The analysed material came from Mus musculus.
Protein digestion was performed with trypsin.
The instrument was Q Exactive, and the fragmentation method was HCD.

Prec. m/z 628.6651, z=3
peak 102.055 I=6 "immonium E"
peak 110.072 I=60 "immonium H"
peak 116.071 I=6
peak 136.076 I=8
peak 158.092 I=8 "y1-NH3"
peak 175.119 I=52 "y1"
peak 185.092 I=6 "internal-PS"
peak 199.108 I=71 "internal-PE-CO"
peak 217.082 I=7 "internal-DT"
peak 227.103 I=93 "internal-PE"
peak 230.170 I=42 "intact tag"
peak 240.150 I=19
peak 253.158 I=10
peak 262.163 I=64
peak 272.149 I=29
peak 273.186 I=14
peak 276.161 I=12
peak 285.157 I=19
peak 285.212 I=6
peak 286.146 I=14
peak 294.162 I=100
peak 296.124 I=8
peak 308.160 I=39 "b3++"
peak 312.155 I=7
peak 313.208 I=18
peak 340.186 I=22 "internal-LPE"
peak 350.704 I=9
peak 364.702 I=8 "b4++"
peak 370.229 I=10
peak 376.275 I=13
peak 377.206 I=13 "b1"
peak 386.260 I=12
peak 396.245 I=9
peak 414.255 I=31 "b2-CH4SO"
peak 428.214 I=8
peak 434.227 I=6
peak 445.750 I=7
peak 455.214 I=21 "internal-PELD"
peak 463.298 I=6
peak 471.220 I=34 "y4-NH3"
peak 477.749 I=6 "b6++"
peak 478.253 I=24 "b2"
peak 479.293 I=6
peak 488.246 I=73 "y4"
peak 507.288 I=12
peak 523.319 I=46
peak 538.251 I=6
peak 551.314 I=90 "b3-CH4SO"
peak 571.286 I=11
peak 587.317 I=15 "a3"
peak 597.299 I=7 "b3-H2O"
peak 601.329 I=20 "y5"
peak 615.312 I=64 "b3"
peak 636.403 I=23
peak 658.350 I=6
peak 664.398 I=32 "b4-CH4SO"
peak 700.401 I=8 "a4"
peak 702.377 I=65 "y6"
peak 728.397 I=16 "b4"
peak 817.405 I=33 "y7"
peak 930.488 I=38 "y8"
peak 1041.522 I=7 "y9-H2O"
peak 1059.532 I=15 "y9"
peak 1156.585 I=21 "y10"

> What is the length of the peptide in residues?
Residues: 14.

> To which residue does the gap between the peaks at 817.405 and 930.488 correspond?
For a gap of 113.083, the match is leucine or isoleucine (L/I), with residue mass 113.084.

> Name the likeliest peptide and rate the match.
1. (+229.16)-M(+15.99)THLPELDTLPSER - 99%

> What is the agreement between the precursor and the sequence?
Calc. m/z 628.6627, error +3.9 ppm.

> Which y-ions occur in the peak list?
y1, y4, y5, y6, y7, y8, y9 and y10.

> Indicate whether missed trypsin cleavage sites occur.
Missed sites: 0.